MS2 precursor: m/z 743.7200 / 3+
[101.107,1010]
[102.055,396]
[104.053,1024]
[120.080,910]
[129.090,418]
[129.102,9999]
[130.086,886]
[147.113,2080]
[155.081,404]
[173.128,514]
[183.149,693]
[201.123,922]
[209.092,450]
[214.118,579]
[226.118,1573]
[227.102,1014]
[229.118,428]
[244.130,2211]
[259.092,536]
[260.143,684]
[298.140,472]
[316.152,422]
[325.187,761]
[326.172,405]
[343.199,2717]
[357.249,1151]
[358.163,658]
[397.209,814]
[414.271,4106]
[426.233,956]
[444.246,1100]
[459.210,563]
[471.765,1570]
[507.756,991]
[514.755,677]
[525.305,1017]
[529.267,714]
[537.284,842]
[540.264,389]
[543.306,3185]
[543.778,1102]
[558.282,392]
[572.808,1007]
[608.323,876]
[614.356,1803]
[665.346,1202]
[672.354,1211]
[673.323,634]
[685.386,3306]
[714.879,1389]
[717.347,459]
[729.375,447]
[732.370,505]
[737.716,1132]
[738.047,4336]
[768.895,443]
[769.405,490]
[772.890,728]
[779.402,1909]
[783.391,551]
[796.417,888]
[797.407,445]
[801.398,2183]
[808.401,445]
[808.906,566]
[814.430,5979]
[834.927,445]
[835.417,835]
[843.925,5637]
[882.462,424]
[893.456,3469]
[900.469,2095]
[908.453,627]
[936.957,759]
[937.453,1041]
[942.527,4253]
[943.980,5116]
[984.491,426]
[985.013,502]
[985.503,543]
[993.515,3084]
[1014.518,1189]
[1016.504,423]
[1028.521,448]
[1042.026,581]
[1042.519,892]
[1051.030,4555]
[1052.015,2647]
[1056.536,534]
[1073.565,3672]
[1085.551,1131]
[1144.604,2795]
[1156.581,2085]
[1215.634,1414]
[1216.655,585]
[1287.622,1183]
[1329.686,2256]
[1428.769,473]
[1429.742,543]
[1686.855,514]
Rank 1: KDVTVEEVNAAMKEAAEGPLK
P(correct): 99%
PTMs: none; Formula: C95H161N25O34S; Theoretical neutral mass: 2228.1358 Da; Precursor error: +1.0 ppm; Bond coverage: 19 of 20; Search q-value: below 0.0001; From protein: Glyceraldehyde-3-phosphate dehydrogenase (Amuc_1417, B2UKW7); Measured neutral mass: 2228.138 Da; Residues whose order the peaks leave open: P19-L20
Fragment ions: 101.107 is a1 | 102.055 is imm E | 104.053 is imm M | 129.102 is y1-H2O | 130.086 is y1-NH3 | 147.113 is y1 | 155.081 is internal GP | 173.128 is internal VT-CO | 201.123 is internal VT | 214.118 is internal VN | 226.118 is b2-H2O | 227.102 is b2-NH3 | 229.118 is internal VE | 244.130 is b2 | 259.092 is internal EE | 260.143 is internal MK | 298.140 is internal DVT-H2O | 316.152 is internal DVT | 325.187 is b3-H2O | 326.172 is b3-NH3 | 343.199 is b3 | 357.249 is y3 | 358.163 is internal VEE | 397.209 is internal EGPL | 414.271 is y4 | 426.233 is b4-H2O | 444.246 is b4 | 459.210 is internal TVEE | 471.765 is y9²⁺ | 507.756 is b9²⁺ | 525.305 is b5-H2O | 537.284 is y10²⁺ | 543.306 is b5 | 572.808 is y11²⁺ | 608.323 is y12²⁺ | 614.356 is y6 | 665.346 is y13²⁺ | 672.354 is b6 | 685.386 is y7 | 714.879 is y14²⁺ | 737.716 is p-H2O³⁺ | 738.047 is p-NH3³⁺ | 772.890 is b14²⁺ | 779.402 is y15²⁺ | 783.391 is b7-H2O | 796.417 is y8-H2O | 797.407 is y8-NH3 | 801.398 is b7 | 808.401 is b15²⁺ | 808.906 is b15²⁺ M+1 | 814.430 is y8 | 834.927 is b16-H2O²⁺ | 835.417 is b16-NH3²⁺ | 843.925 is b16²⁺ | 882.462 is b8-H2O | 893.456 is y17²⁺ | 900.469 is b8 | 908.453 is b17²⁺ | 936.957 is b18²⁺ | 937.453 is b18²⁺ M+1 | 942.527 is y9 | 943.980 is y18²⁺ | 985.013 is y19-NH3²⁺ | 993.515 is y19²⁺ | 1014.518 is b9 | 1042.026 is b20²⁺ | 1042.519 is y20-NH3²⁺ | 1051.030 is y20²⁺ | 1056.536 is y10-NH3 | 1073.565 is y10 | 1085.551 is b10 | 1144.604 is y11 | 1156.581 is b11 | 1215.634 is y12 | 1287.622 is b12 | 1329.686 is y13 | 1428.769 is y14 | 1686.855 is b16

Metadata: organism=Akkermansia muciniphila ATCC BAA-835. Sample details: strain: MucT (ATCC BAA-835); material: cells; medium: basal medium; treatment: vehicle control; time: 12 h. Proteins were cut into peptides with trypsin. Note that the data were acquired on Orbitrap Exploris 480 with HCD fragmentation.